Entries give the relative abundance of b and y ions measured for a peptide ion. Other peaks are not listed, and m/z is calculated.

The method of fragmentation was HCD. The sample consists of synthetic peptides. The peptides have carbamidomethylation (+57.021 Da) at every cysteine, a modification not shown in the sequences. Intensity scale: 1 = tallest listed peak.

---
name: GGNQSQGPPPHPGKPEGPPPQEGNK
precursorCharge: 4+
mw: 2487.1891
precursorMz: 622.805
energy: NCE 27
ms2:
  639.659: 1.00  # y19^3+
  711.355: 0.77  # y21^3+
  620.651: 0.56  # y18^3+
  716.365: 0.37  # y14^2+
  682.345: 0.26  # y20^3+
  588.301: 0.19  # y17^3+
  357.152: 0.19  # b4
  958.984: 0.15  # y19^2+
  754.042: 0.11  # y22^3+
  833.421: 0.11  # y16^2+
  667.839: 0.09  # y13^2+
  229.093: 0.08  # b3
  575.278: 0.08  # y5
  575.280: 0.08  # y11^2+
  881.947: 0.08  # y17^2+
  444.184: 0.07  # b5
  433.722: 0.06  # y8^2+
  529.244: 0.05  # b11^2+

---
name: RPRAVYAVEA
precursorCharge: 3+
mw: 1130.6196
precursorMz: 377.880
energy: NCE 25
ms2:
  457.272: 1.00  # b8^2+
  521.793: 0.94  # b9^2+
  407.738: 0.72  # b7^2+
  814.468: 0.08  # b7
  372.219: 0.07  # b6^2+
  219.098: 0.03  # y2
  913.537: 0.01  # b8
  290.688: 0.01  # b5^2+
  743.431: 0.01  # b6
  488.267: 0.01  # y9^2+
  205.635: 0.01  # b3^2+
  410.262: 0.01  # b3

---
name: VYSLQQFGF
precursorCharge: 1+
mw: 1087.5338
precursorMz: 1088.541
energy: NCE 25
ms2:
  719.372: 1.00  # b6
  866.441: 0.91  # b7
  591.314: 0.60  # b5
  498.235: 0.57  # y4
  626.293: 0.47  # y5
  350.171: 0.35  # b3
  923.462: 0.23  # b8
  463.255: 0.19  # b4
  739.377: 0.19  # y6
  263.139: 0.18  # b2
  223.108: 0.17  # y2
  826.409: 0.16  # y7
  370.176: 0.12  # y3
  166.086: 0.05  # y1
  989.473: 0.04  # y8

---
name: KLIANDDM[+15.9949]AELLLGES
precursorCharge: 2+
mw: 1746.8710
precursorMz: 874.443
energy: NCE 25
ms2:
  615.805: 1.00  # b11^2+
  672.347: 0.75  # b12^2+
  1230.604: 0.34  # b11
  559.263: 0.31  # b10^2+
  1343.688: 0.29  # b12
  405.198: 0.27  # y4
  1117.519: 0.27  # b10
  728.889: 0.25  # b13^2+
  821.921: 0.22  # b15^2+
  757.400: 0.19  # b14^2+
  518.282: 0.13  # y5
  988.477: 0.09  # b9
  292.114: 0.08  # y3
  355.270: 0.06  # b3
  917.440: 0.06  # b8
  235.092: 0.05  # y2
  760.409: 0.05  # y7
  1456.772: 0.05  # b13
  426.307: 0.04  # b4
  242.186: 0.04  # b2
  631.366: 0.03  # y6
  106.050: 0.02  # y1

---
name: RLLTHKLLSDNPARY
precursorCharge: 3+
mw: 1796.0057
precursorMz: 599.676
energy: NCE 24
ms2:
  375.243: 1.00  # b6^2+
  431.785: 0.94  # b7^2+
  488.327: 0.60  # b8^2+
  589.356: 0.36  # b10^2+
  822.374: 0.33  # y7
  935.458: 0.30  # y8
  620.315: 0.25  # y5
  588.822: 0.23  # y10^2+
  1048.542: 0.21  # y9
  531.843: 0.17  # b9^2+
  506.272: 0.16  # y4
  646.378: 0.13  # b11^2+
  735.342: 0.09  # y6
  182.081: 0.04  # y1
  484.324: 0.04  # b4
  311.195: 0.04  # b5^2+
  749.478: 0.03  # b6
  524.775: 0.02  # y9^2+
  383.277: 0.02  # b3
  338.182: 0.01  # y2
  657.352: 0.01  # y11^2+
  468.233: 0.01  # y8^2+
  862.562: 0.01  # b7
  730.423: 0.01  # b13^2+
  409.219: 0.01  # y3
  1176.637: 0.01  # y10
  310.661: 0.01  # y5^2+
  253.640: 0.01  # y4^2+
  270.192: 0.01  # b2

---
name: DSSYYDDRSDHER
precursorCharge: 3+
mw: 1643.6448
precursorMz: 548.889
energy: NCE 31
ms2:
  721.800: 1.00  # y11^2+
  596.753: 0.82  # y9^2+
  678.284: 0.66  # y10^2+
  457.707: 0.32  # y7^2+
  515.221: 0.22  # y8^2+
  441.220: 0.19  # y3
  203.066: 0.19  # b2
  400.194: 0.12  # y6^2+
  175.119: 0.09  # y1
  765.316: 0.06  # y12^2+
  1002.380: 0.04  # b8
  290.098: 0.04  # b3
  304.162: 0.02  # y2
  643.279: 0.02  # y5

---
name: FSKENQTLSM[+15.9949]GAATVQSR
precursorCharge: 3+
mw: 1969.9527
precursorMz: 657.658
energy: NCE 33
ms2:
  789.421: 1.00  # y8
  661.363: 0.95  # y6
  590.326: 0.55  # y5
  1023.489: 0.27  # y10
  732.400: 0.27  # y7
  489.278: 0.24  # y4
  390.210: 0.22  # y3
  835.394: 0.12  # b7
  936.457: 0.12  # y9
  262.151: 0.09  # y2
  418.201: 0.09  # b7^2+
  948.479: 0.08  # b8
  512.248: 0.08  # y10^2+
  235.108: 0.07  # b2
  606.288: 0.07  # b5
  175.119: 0.06  # y1
  492.245: 0.06  # b4
  468.732: 0.04  # y9^2+
  363.203: 0.04  # b3
  518.259: 0.04  # b9^2+
  1136.573: 0.03  # y11
  912.449: 0.03  # y17^2+
  868.933: 0.03  # y16^2+
  1035.510: 0.03  # b9
  620.287: 0.03  # b11^2+
  367.677: 0.02  # b6^2+
  655.806: 0.02  # b12^2+
  295.666: 0.02  # y5^2+

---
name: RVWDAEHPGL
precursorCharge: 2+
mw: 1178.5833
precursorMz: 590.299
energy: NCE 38
ms2:
  757.363: 1.00  # b6
  286.176: 0.74  # y3
  894.422: 0.45  # b7
  557.283: 0.41  # b4
  628.320: 0.15  # b5
  447.714: 0.14  # b7^2+
  132.102: 0.07  # y1
  189.123: 0.05  # y2
  924.421: 0.03  # y8
  442.256: 0.03  # b3

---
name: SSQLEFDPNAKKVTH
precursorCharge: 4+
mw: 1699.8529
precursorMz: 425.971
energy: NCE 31
ms2:
  156.077: 1.00  # y1
  447.761: 0.97  # y8^2+
  578.809: 0.16  # y10^2+
  505.275: 0.16  # y9^2+
  416.214: 0.13  # b4
  303.130: 0.12  # b3
  399.235: 0.09  # y7^2+
  257.124: 0.09  # y2
  129.066: 0.08  # y2^2+
  683.420: 0.07  # y6
  484.288: 0.05  # y4
  298.843: 0.04  # y8^3+
  175.071: 0.04  # b2
  643.330: 0.04  # y11^2+
  356.193: 0.03  # y3
  894.516: 0.03  # y8
  545.257: 0.03  # b5

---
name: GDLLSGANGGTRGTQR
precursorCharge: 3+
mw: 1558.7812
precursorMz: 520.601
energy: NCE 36
ms2:
  581.290: 1.00  # y12^2+
  637.832: 0.29  # y13^2+
  537.774: 0.28  # y11^2+
  286.140: 0.16  # b3
  175.119: 0.12  # y1
  509.263: 0.05  # y10^2+
  461.247: 0.04  # y4
  473.744: 0.04  # y9^2+
  629.313: 0.04  # b14^2+
  694.374: 0.03  # y14^2+
  173.056: 0.02  # b2
  550.278: 0.01  # b12^2+
  614.314: 0.01  # b7
  303.178: 0.01  # y2
  399.224: 0.01  # b4
  943.448: 0.01  # b11
  416.723: 0.01  # y8^2+
  404.225: 0.01  # y3